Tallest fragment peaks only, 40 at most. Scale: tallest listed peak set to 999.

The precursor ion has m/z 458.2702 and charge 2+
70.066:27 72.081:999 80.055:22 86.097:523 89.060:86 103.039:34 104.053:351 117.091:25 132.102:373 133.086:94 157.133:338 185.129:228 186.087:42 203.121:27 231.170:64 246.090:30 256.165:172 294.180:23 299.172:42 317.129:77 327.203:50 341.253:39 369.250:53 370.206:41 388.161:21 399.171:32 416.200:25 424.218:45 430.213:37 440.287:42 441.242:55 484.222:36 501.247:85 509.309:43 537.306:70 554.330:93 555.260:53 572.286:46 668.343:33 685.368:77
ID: ALAIANMVL - 0.99
Modifications: none; Formula: C41H74N10O11S; Calculated monoisotopic mass: 914.5259 Da; Mass error: -0.1 ppm; Cleavages seen: 7 of 8; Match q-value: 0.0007; Observed mass: 914.526 Da; Specificity: one end was not made by the enzyme
Assigned peaks: 132.102: y1+, 231.170: y2+, 185.129: b2+, 256.165: b3+, 369.250: b4+, 440.287: b5+, 554.330: b6+, 685.368: b7+, 537.306: b6-NH3+, 668.343: b7-NH3+, 157.133: a2+, 341.253: a4+, 186.087: int. AN, 246.090: int. NM, 299.172: int. IAN, 317.129: int. ANM, 370.206: int. AIAN, 430.213: int. IANM, 72.081: immonium V, 86.097: immonium L/I, 104.053: immonium M

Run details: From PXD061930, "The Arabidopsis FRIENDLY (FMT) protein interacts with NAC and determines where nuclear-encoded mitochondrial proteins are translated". Sample from Arabidopsis thaliana. The sample: material: seedlings; time: 8 days growth, 6 h biotin labelling; medium: liquid medium; extract: streptavidin-purified biotinylated proteins, on-bead trypsin digest. Protein cleavage by trypsin. MS used: Q Exactive Plus.